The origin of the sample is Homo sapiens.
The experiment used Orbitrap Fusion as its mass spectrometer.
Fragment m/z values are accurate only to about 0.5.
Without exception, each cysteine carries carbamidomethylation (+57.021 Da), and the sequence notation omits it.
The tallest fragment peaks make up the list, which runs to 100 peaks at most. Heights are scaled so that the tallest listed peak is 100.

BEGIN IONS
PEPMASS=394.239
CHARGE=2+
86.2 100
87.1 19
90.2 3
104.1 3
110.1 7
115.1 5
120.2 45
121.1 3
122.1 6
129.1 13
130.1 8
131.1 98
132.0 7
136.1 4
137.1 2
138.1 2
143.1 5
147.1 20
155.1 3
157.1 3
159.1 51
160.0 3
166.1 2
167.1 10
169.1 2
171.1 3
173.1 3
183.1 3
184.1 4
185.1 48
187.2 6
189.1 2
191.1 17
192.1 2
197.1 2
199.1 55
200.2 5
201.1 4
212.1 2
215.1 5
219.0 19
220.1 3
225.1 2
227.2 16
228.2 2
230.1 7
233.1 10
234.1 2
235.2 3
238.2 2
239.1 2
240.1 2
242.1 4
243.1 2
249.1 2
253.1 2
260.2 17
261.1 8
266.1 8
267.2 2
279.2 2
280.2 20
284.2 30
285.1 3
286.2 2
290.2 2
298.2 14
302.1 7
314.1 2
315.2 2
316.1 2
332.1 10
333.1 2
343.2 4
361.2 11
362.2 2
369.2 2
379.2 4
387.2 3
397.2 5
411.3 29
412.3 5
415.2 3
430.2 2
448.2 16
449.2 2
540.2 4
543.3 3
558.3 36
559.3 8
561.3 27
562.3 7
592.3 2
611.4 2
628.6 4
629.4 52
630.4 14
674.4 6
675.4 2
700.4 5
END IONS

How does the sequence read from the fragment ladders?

The uncharged mass of the precursor at m/z 394.239 (2+) is 786.463 Da.

The y series is read from the C-terminus and starts from water plus a proton (19.018):
y 185.1: +166.1 = a gap (residues unknown)
y 298.2: +113.1 = L/I
y 411.3: +113.1 = L/I
y 558.3: +147.0 = F
y 629.4: +71.1 = A
y 700.4: +71.0 = A
Last y ion to MH+: 87.1 = S

From a start of one proton (1.007), the b ions read from the N-terminal end:
b2 159.1: +158.1 = possibly A + S, or G + T
b3 230.1: +71.0 = A

Putting the steps together: SAAFLL[166.1 Da]. This is not a full sequence. Mass does not tell L from I, so L stands for either.

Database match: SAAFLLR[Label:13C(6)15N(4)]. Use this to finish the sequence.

R[Label:13C(6)15N(4)] accounts for the 166.1 gap (calc. 166.109).
Whole peptide: calculated 786.463 Da, measured 786.463.

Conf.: confident, 99%
Peak annotations: y(1) +R[Label:13C(6)15N(4)] = 185.1, y(2) +L = 298.2, y(3) +L = 411.3, y(4) +F = 558.3, y(5) +A = 629.4, y(6) +A = 700.4, b(2) +SA = 159.1, b(3) +A = 230.1, y(1)-H2O = 167.1, y(2)-H2O = 280.2, b(3)-H2O = 212.1, a(2) = 131.1, L/I immonium = 86.2, F immonium = 120.2, y(3) iso1 = 412.3, y(4) iso1 = 559.3, y(5) iso1 = 630.4